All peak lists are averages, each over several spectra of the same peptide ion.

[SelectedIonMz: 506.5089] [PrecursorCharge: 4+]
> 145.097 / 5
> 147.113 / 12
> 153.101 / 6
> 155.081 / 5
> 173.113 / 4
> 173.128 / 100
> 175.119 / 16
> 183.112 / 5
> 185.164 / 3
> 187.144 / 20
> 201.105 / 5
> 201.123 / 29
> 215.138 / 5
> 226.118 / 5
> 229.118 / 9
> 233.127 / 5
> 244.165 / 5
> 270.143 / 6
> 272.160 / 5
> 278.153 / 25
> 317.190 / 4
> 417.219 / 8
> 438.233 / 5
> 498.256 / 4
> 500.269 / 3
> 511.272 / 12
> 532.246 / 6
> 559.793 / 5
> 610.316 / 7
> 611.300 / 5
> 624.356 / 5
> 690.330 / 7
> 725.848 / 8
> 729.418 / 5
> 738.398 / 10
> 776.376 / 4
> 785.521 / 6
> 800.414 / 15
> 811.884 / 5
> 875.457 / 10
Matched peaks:
y1: 175.119
y3: 317.190
y5: 511.272
y6: 624.356
y7: 738.398
y8: 875.457
y8++: 438.233
y11++: 559.793
y12++: 610.316
y13++: 690.330
y14++: 725.848
y15++: 776.376
y16++: 811.884
b2: 201.123
b2-H2O: 183.112
b3-H2O: 270.143
a2: 173.128
int SIA: 272.160
Ranking:
1) SISIATAC[+57.0215]TSGVHNIGHAAR (99%)
Elemental formula: C83H139N29O28S; Calculated monoisotopic mass: 2022.0065 Da; Matched intensity: 59%; Cleavages seen: 13 of 19; Residues whose order the peaks leave open: S1-I2, S3-I4, S10-V12, G16-H17

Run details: The sample material stems from Escherichia coli. The fragments were produced by HCD.